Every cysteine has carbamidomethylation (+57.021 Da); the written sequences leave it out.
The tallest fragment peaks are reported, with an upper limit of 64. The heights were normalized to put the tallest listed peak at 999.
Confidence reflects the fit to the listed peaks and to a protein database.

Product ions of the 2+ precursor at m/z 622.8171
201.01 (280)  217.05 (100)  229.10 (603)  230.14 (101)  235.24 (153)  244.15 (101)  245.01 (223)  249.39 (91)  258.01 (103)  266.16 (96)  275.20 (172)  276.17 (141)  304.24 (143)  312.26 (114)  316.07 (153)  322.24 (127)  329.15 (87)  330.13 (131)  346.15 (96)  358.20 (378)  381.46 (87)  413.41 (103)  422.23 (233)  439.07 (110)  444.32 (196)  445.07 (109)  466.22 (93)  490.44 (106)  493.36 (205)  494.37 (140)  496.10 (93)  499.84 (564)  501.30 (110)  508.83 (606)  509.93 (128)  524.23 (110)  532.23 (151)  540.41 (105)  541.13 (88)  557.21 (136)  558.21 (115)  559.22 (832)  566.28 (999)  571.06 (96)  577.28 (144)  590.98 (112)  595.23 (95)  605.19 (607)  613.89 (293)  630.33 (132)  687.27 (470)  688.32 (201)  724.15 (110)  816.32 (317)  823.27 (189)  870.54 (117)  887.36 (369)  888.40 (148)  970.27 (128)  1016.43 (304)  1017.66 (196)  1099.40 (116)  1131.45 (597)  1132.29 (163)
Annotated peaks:
ion	m/z
a(2)+	201.01
b(2)+	229.10
y(2)+	275.20
a(3)+	330.13
b(3)+	358.20
y(3)+	422.23
y(8)++	444.32
y(4)+	493.36
y(9)-H2O++	499.84
y(9)++	508.83
y(10)++	566.28
precursor-H2O++	613.89
y(5)+	630.33
y(6)+	687.27
y(6)+ iso1	688.32
y(7)+	816.32
b(8)+	823.27
y(8)+	887.36
y(8)+ iso1	888.40
b(9)+	970.27
y(9)+	1016.43
y(10)+	1131.45
y(10)+ iso1	1132.29
What it could be:
1) IDEAEGHAFKK (99%)
Chemical formula: C55H85N15O18
Theoretical neutral mass: 1243.6197 Da
Explained intensity: 56%
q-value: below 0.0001
Taxon: Bacillus subtilis
Precursor neutral mass: 1243.620 Da

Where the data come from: Sample species: Bacillus subtilis subsp. subtilis NCIB 3610 = ATCC 6051 = DSM 10. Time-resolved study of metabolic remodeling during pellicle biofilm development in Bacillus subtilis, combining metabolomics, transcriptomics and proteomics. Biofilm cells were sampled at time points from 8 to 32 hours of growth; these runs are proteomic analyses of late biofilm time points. Sample conditions: strain: NCIB 3610; material: pellicle biofilm cells; time: 28 h. Enzyme used for proteolysis: trypsin. Peptides were fragmented with HCD. Low-resolution MS/MS; allow 0.5 m/z on fragment masses.